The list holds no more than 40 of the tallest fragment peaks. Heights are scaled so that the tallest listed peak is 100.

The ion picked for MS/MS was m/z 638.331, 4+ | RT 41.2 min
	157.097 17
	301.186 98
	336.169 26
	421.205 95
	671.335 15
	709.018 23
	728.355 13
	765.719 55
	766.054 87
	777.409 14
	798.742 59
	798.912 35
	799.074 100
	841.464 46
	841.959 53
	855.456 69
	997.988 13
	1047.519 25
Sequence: GVVGLP(ox)GQRGERGFP(ox)GLP(ox)GPSGEPGK
Confidence: doubtful, 30%
Other candidates: -
Assignments: 157.097 -> b2; 301.186 -> y3; 336.169 -> y7++; 421.205 -> y9++; 671.335 -> y7; 709.018 -> y21+++; 728.355 -> y8; 765.719 -> y23+++; 766.054 -> y23+++ isotope; 798.742 -> y24+++; 798.912 -> b16++; 799.074 -> y24+++ isotope; 855.456 -> b17++; 997.988 -> y20-NH3++

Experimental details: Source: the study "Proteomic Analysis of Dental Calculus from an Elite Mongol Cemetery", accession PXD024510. Derived from Homo sapiens. Recorded for this sample: material: dental calculus (archaeological); extract: SP3 protein extraction, trypsin digest. Protease for the digest: trypsin. Instrument = Q Exactive.